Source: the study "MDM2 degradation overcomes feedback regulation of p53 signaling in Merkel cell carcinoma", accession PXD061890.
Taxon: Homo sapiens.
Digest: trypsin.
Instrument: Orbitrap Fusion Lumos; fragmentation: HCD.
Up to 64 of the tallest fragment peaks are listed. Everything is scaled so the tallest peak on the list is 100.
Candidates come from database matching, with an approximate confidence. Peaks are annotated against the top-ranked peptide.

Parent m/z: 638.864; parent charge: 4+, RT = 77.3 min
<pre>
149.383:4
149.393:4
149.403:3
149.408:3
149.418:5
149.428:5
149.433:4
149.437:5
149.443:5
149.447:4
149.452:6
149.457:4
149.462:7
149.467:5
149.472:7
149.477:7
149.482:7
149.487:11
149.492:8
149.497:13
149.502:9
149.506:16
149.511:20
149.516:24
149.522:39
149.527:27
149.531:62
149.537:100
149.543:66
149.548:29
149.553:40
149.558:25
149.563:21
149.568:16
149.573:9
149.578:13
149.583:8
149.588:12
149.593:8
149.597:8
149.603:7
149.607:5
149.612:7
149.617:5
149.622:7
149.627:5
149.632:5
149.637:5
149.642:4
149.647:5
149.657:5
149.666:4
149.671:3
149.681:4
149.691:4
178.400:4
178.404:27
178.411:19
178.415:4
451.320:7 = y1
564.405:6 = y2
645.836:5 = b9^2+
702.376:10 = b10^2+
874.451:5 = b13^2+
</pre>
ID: (+304.21)-ESGDREALQLWSALQLK(+304.21) (highly likely)
Mods: a TMTpro tag on the N-terminus and a TMTpro tag on K17 | Chemical formula: C101[13C]14H188N26[15N]4O34 | Monoisotopic mass: 2551.4255 Da | Source protein: Ketosamine-3-kinase (FN3KRP, Q9HA64) | Species: Homo sapiens